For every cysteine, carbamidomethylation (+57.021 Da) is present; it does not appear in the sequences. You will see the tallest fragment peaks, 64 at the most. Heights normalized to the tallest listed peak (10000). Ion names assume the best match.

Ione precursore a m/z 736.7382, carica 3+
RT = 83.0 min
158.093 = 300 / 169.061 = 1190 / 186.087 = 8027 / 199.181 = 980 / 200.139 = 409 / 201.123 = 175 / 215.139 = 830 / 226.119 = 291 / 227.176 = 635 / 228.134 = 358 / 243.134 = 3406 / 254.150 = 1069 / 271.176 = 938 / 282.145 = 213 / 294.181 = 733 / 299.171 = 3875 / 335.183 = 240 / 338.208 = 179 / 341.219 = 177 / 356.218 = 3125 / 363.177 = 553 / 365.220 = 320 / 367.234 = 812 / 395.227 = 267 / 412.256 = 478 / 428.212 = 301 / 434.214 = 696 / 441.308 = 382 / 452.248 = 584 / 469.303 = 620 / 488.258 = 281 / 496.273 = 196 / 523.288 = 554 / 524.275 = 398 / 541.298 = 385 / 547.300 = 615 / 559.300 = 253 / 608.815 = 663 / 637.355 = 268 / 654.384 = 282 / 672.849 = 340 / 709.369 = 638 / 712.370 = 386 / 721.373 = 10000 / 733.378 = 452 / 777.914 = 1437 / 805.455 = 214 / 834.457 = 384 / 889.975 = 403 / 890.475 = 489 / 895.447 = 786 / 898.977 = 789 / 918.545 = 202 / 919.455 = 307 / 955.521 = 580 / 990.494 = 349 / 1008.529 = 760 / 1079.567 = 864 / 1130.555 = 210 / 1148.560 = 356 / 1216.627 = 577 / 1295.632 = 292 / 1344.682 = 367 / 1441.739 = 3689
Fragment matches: 294.181 is y2+ +FK, 365.220 is y3+ +A, 452.248 is y4+ +S, 523.288 is y5+ +A, 709.369 is y6+ +W, 895.447 is y7+ +W, 1008.529 is y8+ +L, 1079.567 is y9+ +A, 1216.627 is y10+ +H, 608.815 is y10++, 1344.682 is y12+ +GA, 672.849 is y12++, 1441.739 is y13+ +P, 721.373 is y13++, 777.914 is y14++ +I, 834.457 is y15++ +L, 898.977 is y16++ +E, 955.521 is y17++ +L, 186.087 is b2+ +AN, 299.171 is b3+ +I, 412.256 is b4+ +L, 541.298 is b5+ +E, 654.384 is b6+ +L, 712.370 is y13-H2O++, 889.975 is y16-H2O++, 169.061 is b2-NH3+, 282.145 is b3-NH3+, 395.227 is b4-NH3+, 524.275 is b5-NH3+, 637.355 is b6-NH3+, 158.093 is a2+, 271.176 is a3+, 199.181 is internal IL-CO, 200.139 is internal NI-CO, 215.139 is internal LE-CO, 226.119 is internal PGA, 227.176 is internal IL, 228.134 is internal NI, 243.134 is internal LE, 338.208 is internal ILE-H2O, 341.219 is internal NIL, 356.218 is internal ILE, 363.177 is internal PGAH, 434.214 is internal PGAHA, 469.303 is internal ILEL, 547.300 is internal PGAHAL, 890.475 is y16-H2O++ iso1
Interpretation: ANILELIPGAHALWWASAFK, 99%
PTMs: none | Molecular formula: C107H158N26O25 | Calculated mass: 2207.1891 Da | Mass error: +1.6 ppm | Intensity explained: 90% | Backbone bonds with an ion: 16 of 19 | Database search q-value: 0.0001 | Protein match: Glyoxylate reductase/hydroxypyruvate reductase (PSYICH_LOCUS36, A0A9P0CG54) | Protein positions: 37-56 | Stretches of unproven order: A1-N2, G9-A10, F19-K20

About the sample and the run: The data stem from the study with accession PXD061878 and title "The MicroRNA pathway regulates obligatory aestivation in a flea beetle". Biological source: Psylliodes chrysocephalus. Recorded for this sample: material: whole body, adult females (pool of 4). Peptides were produced with trypsin as the protease. Acquired on Q Exactive with HCD.